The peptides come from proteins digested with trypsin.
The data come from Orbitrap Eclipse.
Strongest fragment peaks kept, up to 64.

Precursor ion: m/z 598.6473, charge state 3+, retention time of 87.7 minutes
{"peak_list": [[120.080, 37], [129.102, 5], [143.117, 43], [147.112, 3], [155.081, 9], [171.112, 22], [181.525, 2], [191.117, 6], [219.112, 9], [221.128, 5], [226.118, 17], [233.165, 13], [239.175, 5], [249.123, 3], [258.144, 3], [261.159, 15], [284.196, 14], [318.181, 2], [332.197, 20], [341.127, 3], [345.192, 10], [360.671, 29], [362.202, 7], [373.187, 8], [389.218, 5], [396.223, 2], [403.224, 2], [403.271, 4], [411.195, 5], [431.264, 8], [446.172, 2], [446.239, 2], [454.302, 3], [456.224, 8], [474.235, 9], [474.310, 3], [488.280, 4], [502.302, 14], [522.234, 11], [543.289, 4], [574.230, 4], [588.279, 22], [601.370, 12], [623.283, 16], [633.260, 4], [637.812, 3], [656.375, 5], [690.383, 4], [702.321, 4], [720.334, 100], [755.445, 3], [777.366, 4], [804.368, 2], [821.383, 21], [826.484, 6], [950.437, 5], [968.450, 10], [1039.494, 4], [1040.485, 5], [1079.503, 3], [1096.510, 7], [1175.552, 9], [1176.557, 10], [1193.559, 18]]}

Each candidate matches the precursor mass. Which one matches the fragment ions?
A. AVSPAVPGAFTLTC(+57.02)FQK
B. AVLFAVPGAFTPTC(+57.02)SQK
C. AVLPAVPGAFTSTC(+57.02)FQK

B, which is AVLFAVPGAFTPTC(+57.02)SQK. Looking at matched b and y ions, we get 3 for A, 19 for B and 3 for C.

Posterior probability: 99%
Peak identities:
120.080,imm F
129.102,y1-H2O
143.117,a2
147.112,y1
155.081,int(PG)
171.112,b2
191.117,int(FA-CO)
219.112,int(FA)
221.128,int(FT-CO)
226.118,int(PGA)
233.165,int(LF-CO)
249.123,int(FT)
258.144,y2-NH3
261.159,int(LF)
284.196,b3
318.181,int(FAV)
332.197,int(LFA)
360.671,y6^2
362.202,y3
373.187,int(PGAF)
403.271,a4
411.195,y7^2
431.264,b4
446.172,int(PTC(+57.02)S)
474.235,int(PGAFT)
474.310,a5
502.302,b5
522.234,y4
574.230,int(PTC(+57.02)SQ)
588.279,y11-H2O^2
601.370,b6
623.283,y5
637.812,y12-H2O^2
702.321,y6-H2O
720.334,y6
755.445,b8
821.383,y7
826.484,b9
950.437,y8-H2O
968.450,y8
1039.494,y9
1096.510,y10
1175.552,y11-H2O
1176.557,y11-H2O+i
1193.559,y11